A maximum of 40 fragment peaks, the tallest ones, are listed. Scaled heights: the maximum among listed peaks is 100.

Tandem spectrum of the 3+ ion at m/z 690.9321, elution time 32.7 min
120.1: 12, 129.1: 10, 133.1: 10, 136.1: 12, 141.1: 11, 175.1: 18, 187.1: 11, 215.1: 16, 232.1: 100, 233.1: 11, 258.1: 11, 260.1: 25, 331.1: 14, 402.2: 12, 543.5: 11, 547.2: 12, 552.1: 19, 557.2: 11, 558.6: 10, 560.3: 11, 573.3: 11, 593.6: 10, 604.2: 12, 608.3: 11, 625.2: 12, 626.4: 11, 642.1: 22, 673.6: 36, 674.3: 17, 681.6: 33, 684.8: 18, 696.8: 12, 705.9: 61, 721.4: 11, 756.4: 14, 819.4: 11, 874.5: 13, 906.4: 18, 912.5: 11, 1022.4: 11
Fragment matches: y1 = 175.1 | y5 = 721.4 | y8 = 1022.4 | y11++ = 705.9 | y12++ = 756.4 | y15++ = 906.4 | b2 = 260.1 | b3 = 331.1 | b5 = 560.3 | y4-NH3 = 557.2 | a1 = 133.1 | a2 = 232.1
Likeliest peptide: C(cam)VADNTPC(cam)MSDVM(ox)M(ox)HDR
Conf.: 0.70
Also possible: C(cam)VADNTPC(cam)M(ox)SDVM(ox)MHDR (confidence 0.10); C(cam)VADNTPC(cam)M(ox)SDVMM(ox)HDR (confidence 0.05)
Too few site-determining ions to place the modification firmly.

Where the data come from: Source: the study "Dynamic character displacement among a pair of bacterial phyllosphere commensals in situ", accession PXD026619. Organisms in this study: Rhizobium sp. Leaf68 and Sphingomonas sp. Leaf257. Protease for the digest: trypsin. MS/MS on Orbitrap Fusion, fragmentation by HCD. Expect fragment mass errors of up to 0.5 m/z.